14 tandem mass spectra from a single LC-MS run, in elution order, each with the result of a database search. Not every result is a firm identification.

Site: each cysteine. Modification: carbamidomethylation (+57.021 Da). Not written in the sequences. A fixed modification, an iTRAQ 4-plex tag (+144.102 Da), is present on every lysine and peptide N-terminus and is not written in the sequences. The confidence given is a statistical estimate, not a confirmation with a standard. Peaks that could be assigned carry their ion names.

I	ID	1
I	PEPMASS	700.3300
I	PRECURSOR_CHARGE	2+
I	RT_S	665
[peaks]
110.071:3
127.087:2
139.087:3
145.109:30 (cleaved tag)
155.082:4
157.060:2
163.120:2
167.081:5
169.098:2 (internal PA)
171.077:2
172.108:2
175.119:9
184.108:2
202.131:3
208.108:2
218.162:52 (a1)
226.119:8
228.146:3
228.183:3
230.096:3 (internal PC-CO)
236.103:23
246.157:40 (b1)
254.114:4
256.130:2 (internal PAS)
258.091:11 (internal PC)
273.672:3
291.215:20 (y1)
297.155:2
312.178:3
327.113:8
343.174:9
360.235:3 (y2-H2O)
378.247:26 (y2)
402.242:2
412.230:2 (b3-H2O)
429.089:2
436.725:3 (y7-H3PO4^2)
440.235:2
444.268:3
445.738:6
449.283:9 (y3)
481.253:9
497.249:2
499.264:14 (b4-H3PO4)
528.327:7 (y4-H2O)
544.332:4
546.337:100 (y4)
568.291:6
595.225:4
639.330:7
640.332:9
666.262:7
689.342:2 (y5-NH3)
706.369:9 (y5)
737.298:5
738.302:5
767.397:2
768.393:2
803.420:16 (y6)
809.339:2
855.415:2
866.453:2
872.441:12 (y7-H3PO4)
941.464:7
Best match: TPSS(ph)PCPASK, firm
Mass error: -0.3 ppm; Backbone bonds with an ion: 7 of 9

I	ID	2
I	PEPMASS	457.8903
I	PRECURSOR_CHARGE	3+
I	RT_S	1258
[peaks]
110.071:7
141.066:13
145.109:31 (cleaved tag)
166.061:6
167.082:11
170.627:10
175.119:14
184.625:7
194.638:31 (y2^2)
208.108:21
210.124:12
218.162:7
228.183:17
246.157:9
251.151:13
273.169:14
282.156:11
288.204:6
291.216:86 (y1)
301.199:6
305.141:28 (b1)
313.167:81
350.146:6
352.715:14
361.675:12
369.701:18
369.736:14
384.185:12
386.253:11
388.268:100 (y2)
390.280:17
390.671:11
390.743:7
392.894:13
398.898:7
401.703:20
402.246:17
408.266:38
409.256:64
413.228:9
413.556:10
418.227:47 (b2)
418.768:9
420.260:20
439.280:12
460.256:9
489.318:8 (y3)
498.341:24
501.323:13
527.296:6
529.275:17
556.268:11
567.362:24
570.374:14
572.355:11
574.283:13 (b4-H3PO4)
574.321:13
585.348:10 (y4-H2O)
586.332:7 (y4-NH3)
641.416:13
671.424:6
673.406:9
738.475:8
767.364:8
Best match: CISS(ph)PNTPK, good; alternatively CIS(ph)SPNTPK, speculative
Mass error: -1.3 ppm; Backbone bonds with an ion: 5 of 8

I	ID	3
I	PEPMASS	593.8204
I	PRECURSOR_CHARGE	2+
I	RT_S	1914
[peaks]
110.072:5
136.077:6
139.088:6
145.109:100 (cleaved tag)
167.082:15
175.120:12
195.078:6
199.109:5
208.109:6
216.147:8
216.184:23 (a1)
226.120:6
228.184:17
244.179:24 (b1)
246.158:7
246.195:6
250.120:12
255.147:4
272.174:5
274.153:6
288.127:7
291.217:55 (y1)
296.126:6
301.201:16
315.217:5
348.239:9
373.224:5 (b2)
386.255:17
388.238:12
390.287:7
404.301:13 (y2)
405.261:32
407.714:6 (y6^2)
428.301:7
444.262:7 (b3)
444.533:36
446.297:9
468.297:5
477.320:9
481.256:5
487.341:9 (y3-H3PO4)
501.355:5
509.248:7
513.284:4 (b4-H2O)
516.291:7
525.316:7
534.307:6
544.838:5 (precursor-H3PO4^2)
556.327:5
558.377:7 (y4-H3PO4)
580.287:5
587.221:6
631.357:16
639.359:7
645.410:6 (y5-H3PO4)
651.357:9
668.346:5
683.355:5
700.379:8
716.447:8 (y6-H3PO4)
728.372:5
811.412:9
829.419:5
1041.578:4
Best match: VEASAT(ph)LK, fair; alternatively VEAS(ph)ATLK, speculative

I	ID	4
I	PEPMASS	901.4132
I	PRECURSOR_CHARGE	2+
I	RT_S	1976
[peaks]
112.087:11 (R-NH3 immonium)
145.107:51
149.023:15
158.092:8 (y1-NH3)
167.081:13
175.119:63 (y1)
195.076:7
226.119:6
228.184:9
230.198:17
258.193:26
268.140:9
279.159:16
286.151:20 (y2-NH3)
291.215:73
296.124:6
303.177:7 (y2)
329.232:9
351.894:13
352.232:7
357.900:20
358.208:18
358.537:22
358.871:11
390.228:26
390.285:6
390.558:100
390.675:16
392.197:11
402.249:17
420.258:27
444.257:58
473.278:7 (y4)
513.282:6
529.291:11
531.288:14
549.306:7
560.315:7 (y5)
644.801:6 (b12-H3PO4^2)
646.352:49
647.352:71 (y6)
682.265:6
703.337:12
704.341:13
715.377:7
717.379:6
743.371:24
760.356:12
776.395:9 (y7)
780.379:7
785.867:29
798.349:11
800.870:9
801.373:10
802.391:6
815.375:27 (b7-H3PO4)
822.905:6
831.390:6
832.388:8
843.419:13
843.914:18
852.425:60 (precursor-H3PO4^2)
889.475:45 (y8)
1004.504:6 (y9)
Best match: S(ph)SGGREDLESSGLQR, tentative; alternatively SS(ph)GGREDLESSGLQR, speculative

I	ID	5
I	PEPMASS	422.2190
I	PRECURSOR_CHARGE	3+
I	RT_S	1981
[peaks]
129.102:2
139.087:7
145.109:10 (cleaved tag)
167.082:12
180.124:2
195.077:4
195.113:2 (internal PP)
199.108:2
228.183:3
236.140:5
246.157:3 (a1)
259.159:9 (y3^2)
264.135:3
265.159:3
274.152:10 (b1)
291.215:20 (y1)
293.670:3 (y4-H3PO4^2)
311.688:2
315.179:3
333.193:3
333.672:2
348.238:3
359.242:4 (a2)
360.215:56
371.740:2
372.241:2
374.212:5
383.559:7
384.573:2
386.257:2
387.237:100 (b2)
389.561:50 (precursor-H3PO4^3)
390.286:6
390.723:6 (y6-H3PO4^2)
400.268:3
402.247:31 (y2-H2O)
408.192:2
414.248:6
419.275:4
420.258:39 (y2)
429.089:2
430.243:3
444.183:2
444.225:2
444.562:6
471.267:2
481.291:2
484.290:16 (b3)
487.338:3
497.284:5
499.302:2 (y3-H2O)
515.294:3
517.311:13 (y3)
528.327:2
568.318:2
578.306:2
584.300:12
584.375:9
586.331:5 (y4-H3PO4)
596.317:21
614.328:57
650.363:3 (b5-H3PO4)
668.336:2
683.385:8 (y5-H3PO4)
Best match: ELPPS(ph)PEK, firm
Mass error: -0.3 ppm; Backbone bonds with an ion: 6 of 7

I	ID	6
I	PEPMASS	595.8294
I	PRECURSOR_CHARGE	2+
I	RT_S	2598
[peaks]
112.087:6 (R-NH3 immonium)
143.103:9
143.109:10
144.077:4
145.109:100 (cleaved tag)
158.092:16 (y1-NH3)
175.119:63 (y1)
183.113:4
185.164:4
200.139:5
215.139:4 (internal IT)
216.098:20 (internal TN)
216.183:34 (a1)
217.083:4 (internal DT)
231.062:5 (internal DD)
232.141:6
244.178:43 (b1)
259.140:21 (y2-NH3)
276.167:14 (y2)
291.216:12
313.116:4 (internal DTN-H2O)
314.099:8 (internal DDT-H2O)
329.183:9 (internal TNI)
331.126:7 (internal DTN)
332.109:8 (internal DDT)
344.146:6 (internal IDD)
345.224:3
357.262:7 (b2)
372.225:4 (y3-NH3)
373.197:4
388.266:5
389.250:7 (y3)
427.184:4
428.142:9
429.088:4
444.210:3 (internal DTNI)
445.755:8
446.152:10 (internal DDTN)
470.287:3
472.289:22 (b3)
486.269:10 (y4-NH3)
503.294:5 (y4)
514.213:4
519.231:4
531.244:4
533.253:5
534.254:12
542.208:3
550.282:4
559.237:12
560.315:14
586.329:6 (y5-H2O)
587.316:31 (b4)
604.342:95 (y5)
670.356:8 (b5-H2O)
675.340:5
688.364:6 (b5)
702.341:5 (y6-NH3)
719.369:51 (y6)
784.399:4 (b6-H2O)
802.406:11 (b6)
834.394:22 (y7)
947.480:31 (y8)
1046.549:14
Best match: VIDDTNITR, firm
Mass error: +1.5 ppm; Backbone bonds with an ion: 8 of 8

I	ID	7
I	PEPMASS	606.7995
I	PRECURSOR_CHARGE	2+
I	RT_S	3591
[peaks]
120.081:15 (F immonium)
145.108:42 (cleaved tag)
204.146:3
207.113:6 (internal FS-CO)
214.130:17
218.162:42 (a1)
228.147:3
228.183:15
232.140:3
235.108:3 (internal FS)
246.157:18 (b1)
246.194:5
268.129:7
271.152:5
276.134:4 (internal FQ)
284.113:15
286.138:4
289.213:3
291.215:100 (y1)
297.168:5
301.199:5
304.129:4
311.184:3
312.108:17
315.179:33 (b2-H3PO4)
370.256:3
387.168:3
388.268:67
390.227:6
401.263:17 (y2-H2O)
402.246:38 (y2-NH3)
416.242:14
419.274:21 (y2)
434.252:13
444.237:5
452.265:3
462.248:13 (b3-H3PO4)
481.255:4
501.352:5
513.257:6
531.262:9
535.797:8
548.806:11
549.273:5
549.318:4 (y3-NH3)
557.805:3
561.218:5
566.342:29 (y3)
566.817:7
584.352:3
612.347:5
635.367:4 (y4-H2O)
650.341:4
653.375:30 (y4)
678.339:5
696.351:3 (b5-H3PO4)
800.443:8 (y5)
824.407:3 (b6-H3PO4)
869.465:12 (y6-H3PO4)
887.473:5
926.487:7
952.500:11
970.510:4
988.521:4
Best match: TS(ph)FSFQK, good
Mass error: +1.1 ppm; Backbone bonds with an ion: 6 of 6

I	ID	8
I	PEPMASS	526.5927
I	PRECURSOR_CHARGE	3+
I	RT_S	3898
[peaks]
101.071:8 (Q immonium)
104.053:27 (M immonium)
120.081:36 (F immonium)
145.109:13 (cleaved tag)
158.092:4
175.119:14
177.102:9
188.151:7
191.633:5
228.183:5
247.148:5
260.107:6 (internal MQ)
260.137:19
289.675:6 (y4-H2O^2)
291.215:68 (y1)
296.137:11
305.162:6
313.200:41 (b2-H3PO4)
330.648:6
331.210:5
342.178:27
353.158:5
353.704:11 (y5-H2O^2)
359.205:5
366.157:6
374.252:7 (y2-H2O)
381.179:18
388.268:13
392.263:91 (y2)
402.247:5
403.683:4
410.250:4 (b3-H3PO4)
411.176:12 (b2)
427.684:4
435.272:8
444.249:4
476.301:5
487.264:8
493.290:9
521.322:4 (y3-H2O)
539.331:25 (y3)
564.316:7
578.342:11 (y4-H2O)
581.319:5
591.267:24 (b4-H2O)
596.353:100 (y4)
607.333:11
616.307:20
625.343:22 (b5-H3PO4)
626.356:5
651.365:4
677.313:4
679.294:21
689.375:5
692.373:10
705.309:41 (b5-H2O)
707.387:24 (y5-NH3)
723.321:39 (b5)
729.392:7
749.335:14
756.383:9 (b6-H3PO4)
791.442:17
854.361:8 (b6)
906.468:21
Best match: VS(ph)PTNMQGFTK, firm
Mass error: -0.1 ppm; Backbone bonds with an ion: 7 of 10

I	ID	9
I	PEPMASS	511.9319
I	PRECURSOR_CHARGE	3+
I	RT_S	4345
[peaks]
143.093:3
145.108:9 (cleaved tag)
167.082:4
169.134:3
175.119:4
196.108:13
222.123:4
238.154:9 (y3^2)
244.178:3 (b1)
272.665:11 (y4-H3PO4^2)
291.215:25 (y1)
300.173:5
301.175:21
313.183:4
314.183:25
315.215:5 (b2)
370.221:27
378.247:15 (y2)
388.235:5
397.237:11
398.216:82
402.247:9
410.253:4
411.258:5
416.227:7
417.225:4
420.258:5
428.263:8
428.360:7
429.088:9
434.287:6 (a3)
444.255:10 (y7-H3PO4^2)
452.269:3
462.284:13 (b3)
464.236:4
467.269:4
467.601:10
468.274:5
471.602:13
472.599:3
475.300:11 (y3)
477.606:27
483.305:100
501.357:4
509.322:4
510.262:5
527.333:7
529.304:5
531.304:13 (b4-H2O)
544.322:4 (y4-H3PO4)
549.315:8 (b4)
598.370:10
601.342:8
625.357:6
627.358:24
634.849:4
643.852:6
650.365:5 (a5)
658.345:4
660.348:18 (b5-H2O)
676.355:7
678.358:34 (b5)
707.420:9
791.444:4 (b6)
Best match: VAFSEITS(ph)PSK, good
Mass error: +0.5 ppm; Backbone bonds with an ion: 9 of 10

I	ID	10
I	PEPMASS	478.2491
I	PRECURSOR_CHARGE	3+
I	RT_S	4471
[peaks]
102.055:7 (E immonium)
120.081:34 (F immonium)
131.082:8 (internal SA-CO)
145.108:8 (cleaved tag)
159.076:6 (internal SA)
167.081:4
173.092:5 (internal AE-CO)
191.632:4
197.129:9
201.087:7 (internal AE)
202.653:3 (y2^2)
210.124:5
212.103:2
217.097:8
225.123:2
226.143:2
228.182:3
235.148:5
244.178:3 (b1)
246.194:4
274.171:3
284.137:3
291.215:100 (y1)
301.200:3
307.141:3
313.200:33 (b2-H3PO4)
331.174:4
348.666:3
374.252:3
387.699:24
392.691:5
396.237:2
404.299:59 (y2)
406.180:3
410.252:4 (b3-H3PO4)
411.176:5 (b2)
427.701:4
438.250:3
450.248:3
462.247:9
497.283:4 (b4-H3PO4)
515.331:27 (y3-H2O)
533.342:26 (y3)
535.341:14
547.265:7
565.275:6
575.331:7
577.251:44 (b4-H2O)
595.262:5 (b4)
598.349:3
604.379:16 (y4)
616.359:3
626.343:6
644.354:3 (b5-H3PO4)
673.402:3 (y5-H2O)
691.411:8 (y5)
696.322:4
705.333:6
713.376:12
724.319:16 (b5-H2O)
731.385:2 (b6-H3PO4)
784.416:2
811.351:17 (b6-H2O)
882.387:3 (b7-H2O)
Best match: VS(ph)PSFSAELK, firm
Mass error: +0.0 ppm; Backbone bonds with an ion: 8 of 9

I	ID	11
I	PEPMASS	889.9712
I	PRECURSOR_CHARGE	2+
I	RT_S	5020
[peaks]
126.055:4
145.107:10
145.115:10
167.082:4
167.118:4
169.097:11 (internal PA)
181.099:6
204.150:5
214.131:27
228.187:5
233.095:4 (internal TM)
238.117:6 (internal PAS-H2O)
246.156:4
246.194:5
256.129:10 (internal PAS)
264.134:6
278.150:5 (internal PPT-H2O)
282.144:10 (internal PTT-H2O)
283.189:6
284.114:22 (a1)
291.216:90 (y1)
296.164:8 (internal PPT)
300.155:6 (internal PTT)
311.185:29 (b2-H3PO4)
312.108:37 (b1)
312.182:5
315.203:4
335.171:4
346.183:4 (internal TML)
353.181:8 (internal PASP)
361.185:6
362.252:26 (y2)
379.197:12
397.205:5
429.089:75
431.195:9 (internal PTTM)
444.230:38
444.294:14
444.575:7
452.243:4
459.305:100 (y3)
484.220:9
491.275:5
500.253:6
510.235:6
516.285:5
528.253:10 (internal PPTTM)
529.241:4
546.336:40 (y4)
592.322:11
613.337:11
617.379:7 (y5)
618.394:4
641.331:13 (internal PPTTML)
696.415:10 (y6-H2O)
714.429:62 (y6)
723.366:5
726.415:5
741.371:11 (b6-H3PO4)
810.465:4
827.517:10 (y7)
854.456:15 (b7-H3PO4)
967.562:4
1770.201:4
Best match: S(ph)PPTTMLLPASPAK, firm
Mass error: -0.8 ppm; Backbone bonds with an ion: 8 of 13

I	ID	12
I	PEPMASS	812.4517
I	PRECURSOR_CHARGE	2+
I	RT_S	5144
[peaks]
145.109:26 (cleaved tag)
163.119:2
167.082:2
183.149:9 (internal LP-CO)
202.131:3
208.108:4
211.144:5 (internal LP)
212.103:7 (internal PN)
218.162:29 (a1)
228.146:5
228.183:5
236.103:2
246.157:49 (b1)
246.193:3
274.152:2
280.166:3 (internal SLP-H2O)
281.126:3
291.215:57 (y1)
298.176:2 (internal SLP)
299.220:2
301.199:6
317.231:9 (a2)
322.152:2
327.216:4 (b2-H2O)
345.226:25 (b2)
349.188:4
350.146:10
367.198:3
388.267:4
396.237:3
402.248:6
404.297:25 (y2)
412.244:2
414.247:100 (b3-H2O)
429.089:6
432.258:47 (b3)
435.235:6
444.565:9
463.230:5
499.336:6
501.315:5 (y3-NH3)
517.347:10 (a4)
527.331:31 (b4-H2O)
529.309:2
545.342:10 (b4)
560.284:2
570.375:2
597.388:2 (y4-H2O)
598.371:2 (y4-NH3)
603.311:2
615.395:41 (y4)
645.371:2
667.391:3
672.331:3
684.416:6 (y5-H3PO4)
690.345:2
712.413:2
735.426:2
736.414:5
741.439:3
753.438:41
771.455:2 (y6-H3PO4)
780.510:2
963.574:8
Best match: TVSLPLSS(ph)PNIK, good; alternatively TVSLPLS(ph)SPNIK, speculative
Mass error: +0.0 ppm; Backbone bonds with an ion: 7 of 11

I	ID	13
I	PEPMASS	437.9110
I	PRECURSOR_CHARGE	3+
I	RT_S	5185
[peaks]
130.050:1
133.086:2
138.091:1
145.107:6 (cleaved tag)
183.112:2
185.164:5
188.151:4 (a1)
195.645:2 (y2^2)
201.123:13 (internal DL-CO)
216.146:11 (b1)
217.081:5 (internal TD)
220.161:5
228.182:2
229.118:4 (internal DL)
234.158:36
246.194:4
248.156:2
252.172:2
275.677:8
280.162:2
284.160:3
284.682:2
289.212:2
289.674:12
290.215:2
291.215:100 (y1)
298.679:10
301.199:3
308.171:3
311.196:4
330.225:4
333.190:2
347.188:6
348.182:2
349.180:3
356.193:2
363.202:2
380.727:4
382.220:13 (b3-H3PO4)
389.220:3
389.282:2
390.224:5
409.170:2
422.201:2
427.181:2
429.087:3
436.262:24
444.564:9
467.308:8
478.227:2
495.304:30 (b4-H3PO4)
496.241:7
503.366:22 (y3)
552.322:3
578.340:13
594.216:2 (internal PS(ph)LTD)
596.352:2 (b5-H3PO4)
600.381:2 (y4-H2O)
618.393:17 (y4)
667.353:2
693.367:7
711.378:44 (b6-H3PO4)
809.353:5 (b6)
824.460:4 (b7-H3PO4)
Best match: APS(ph)LTDLVK, firm
Mass error: +1.6 ppm; Backbone bonds with an ion: 5 of 8

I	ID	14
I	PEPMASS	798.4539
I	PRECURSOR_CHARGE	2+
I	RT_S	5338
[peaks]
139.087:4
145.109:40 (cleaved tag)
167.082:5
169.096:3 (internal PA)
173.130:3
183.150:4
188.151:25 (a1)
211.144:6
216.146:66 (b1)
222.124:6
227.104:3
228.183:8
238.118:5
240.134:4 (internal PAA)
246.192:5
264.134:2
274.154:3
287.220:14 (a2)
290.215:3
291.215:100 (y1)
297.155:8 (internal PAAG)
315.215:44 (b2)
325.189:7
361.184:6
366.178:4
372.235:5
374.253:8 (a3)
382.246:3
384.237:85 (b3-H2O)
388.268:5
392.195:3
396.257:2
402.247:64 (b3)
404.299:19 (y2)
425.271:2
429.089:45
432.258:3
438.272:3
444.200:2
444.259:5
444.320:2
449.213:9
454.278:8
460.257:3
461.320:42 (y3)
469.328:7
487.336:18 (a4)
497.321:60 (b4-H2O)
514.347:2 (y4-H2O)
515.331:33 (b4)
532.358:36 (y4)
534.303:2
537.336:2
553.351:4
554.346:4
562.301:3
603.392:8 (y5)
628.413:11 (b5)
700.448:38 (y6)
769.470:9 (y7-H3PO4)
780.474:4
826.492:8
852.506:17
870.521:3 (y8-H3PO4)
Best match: AVSLLTS(ph)PAAGIK, fair; alternatively AVSLLT(ph)SPAAGIK, speculative

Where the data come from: In terms of species, the sample is from Homo sapiens. IMAC phosphopeptide enrichment, iTRAQ labelling (metastatic 116/117, parent 114/115), SCX fractionation, reversed-phase LC-MS/MS on LTQ Orbitrap Velos with HCD or CID fragmentation. Conditions of this sample: strain: HCT116; material: cells; extract: IMAC phosphopeptide enrichment; itraq mix: metastatic clone (116, 117) and non-metastatic parent clone (114, 115). Cleavage enzyme: trypsin. The measurements were made on LTQ Orbitrap Velos.